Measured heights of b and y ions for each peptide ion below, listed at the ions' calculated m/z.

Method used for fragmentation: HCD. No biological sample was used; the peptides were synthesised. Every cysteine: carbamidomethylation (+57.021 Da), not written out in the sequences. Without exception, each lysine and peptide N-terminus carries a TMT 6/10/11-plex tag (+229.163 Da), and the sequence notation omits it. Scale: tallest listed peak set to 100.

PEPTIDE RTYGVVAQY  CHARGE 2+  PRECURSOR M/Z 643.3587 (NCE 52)
-----
182.081/53 [y1]
354.206/55 [b4++]
386.271/35 [b1]
403.740/18 [b5++]
487.319/6 [b2]
650.382/21 [b3]
707.404/100 [b4]
806.472/31 [b5]
905.541/8 [b6]
-----

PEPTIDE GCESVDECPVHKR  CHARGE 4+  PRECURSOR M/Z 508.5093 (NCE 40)
-----
175.119/31 [y1]
266.692/2 [y2++]
287.192/18 [b1]
335.222/10 [y3++]
384.756/4 [y4++]
433.282/58 [y5++]
447.222/72 [b2]
513.297/45 [y6++]
532.377/3 [y2]
576.265/69 [b3]
577.819/53 [y7++]
635.332/100 [y8++]
663.297/57 [b4]
669.436/5 [y3]
684.866/22 [y9++]
728.382/5 [y10++]
762.365/6 [b5]
768.504/2 [y4]
865.557/12 [y5]
877.392/9 [b6]
1025.588/2 [y6]
-----

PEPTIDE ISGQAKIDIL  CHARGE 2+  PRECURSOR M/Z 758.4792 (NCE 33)
-----
343.254/11 [b1]
430.286/3 [b2]
487.308/1 [b3]
522.334/8 [b6++]
578.876/10 [b7++]
615.366/3 [b4]
636.390/100 [b8++]
686.403/2 [b5]
692.932/21 [b9++]
830.555/2 [y5]
901.592/2 [y6]
1086.672/2 [y8]
1173.704/7 [y9]
-----